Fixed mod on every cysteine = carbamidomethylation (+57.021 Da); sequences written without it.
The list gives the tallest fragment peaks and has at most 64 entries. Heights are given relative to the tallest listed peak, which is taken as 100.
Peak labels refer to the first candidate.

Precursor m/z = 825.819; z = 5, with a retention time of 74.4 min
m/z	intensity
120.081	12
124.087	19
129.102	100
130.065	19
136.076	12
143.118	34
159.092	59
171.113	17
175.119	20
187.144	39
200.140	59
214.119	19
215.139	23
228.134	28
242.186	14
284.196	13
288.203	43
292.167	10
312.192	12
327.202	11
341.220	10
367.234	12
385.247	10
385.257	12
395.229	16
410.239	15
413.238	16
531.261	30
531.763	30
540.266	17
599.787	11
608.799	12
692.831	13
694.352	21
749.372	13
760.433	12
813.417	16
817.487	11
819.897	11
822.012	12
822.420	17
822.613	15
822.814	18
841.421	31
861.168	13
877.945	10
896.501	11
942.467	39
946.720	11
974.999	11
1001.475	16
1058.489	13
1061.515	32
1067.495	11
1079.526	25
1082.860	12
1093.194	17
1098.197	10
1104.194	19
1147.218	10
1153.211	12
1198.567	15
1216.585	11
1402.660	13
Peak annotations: 175.119: y1 +R, 288.203: y2 +L, 694.352: y5 +YNE, 841.421: y6 +F, 942.467: y7 +T, 1079.526: y8 +H, 540.266: y8^2+, 1216.585: y9 +H, 608.799: y9^2+, 1402.660: y10 +W, 822.420: y12^2+ +KI, 1067.495: y16^2+, 1153.211: y27^3+, 171.113: b2 +GI, 284.196: b3 +L, 385.247: b4 +T, 1061.515: y8-H2O, 531.261: y8-H2O^2+, 1198.567: y9-H2O, 599.787: y9-H2O^2+, 692.831: y10-H2O^2+, 749.372: y11-H2O^2+, 813.417: y12-H2O^2+, 877.945: y13-H2O^2+, 1001.475: y15-NH3^2+, 1058.489: y16-H2O^2+, 367.234: b4-H2O, 143.118: a2, 187.144: int(LT-CO), 215.139: int(LT), 242.186: int(KI), 120.081: Imm-F, 136.076: Imm-Y, 159.092: Imm-W, 531.763: y8-H2O^2+ 13C
ID: GILTLK(+42.01)YPIEHGIITNWDDMEKIWHHTFYNELR
Assignment confidence: 85%
Close rivals: none of these [15%]
Mods: acetylation on K6; Formula: C192H282N48O52S; Calculated mass: 4124.0618 Da; Intensity explained: 57%; Observed mass: 4124.059 Da

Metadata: The sample was obtained from Homo sapiens. Recorded for this sample: clinical group: histologically normal; time: adult; material: natural killer cells; extract: basic reversed-phase peptide fractionation; method: basic reversed-phase fractionation, LTQ Orbitrap Elite; fraction: 04. The proteins had been digested by trypsin. Which fragmentation method? HCD.